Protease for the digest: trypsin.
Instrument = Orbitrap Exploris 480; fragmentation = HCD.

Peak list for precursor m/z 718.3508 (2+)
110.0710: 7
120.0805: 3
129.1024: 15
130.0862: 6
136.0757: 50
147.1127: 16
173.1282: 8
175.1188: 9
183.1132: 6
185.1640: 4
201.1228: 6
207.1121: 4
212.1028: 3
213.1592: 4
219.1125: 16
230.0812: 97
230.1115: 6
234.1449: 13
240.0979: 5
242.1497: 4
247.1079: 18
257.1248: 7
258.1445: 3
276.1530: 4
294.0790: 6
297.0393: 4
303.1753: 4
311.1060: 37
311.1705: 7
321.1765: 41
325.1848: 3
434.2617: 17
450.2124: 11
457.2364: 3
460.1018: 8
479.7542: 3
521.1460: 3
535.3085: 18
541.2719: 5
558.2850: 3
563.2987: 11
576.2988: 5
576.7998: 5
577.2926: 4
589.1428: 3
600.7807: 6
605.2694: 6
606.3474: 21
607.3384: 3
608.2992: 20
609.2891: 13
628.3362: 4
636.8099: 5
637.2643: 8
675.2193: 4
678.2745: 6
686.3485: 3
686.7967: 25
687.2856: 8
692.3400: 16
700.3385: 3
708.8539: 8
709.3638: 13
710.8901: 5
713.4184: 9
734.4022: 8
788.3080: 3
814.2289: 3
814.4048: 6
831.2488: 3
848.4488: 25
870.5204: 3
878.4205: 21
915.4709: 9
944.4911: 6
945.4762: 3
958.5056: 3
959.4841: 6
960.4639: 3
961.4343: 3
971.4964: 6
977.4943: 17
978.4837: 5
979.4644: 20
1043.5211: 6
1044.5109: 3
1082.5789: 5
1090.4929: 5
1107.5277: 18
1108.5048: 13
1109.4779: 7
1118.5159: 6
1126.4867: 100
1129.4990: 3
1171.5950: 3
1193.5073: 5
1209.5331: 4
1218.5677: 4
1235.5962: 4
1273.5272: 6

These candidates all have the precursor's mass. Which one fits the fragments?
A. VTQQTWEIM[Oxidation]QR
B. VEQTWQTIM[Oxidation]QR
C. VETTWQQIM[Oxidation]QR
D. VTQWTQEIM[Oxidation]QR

Choice A (VTQQTWEIM[Oxidation]QR). Matched b and y ions: 12 for A, 5 for B, 4 for C and 8 for D.

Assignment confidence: secure, 99%
Peak identities: a2 = 173.1282, y1 = 175.1188, b2-18 = 183.1132, b2 = 201.1228, y2 = 303.1753, b3-18 = 311.1705, y3 = 450.2124, b4 = 457.2364, b5-17 = 541.2719, b5 = 558.2850, y4 = 563.2987, y9-18^2 = 609.2891, y5-64 = 628.3362, y5 = 692.3400, y6 = 878.4205, y7-64 = 915.4709, y7 = 979.4644, y8-64 = 1043.5211, y8-17 = 1090.4929, y8 = 1107.5277, y9-17 = 1218.5677, y9 = 1235.5962